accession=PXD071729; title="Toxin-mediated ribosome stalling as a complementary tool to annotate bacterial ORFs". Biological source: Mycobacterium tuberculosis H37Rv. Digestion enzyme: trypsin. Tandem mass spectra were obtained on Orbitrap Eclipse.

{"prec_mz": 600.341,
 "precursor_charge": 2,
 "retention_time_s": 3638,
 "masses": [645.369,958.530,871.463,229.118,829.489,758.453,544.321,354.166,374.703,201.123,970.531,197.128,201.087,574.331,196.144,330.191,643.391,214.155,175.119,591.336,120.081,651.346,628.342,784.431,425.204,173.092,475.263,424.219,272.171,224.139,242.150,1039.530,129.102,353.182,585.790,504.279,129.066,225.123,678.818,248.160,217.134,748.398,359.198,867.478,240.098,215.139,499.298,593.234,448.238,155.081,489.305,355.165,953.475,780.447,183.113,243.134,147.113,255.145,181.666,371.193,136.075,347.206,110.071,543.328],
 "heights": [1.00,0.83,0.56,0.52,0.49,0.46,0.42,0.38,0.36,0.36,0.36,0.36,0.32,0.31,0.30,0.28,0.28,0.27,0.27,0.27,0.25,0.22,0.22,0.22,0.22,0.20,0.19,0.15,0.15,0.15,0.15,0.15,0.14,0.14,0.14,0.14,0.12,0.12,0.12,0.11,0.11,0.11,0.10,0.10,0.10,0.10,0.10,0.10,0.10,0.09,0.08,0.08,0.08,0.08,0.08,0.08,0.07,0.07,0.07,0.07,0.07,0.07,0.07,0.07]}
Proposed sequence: QLEAIAVQATR
Est. probability: 99%
Modified residues: none
Elemental formula: C51H90N16O17
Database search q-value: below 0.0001
From protein: FHA domain-containing protein (Rv3863, P96214)
Location: 294-304
Protein's organism: Mycobacterium tuberculosis
Order not fixed by the main ion series: Q1-L2, A9-T10
What each peak is:
175.119: y1
347.206: y3
475.263: y4
574.331: y5
645.369: y6
758.453: y7
829.489: y8
958.530: y9
242.150: b2
371.193: b3
628.342: y6-NH3
224.139: b2-H2O
225.123: b2-NH3
353.182: b3-H2O
354.166: b3-NH3
424.219: b4-H2O
425.204: b4-NH3
214.155: a2
591.336: parent-H2O 2+
155.081: int AT-H2O
173.092: int AT
201.087: int EA
215.139: int LE-CO
243.134: int LE
Looks chimeric with: VEVSGVENIPR [z=2] - b2 229.118, y2 272.171, y4 499.298, y7 784.431, y8 871.463, y9 970.531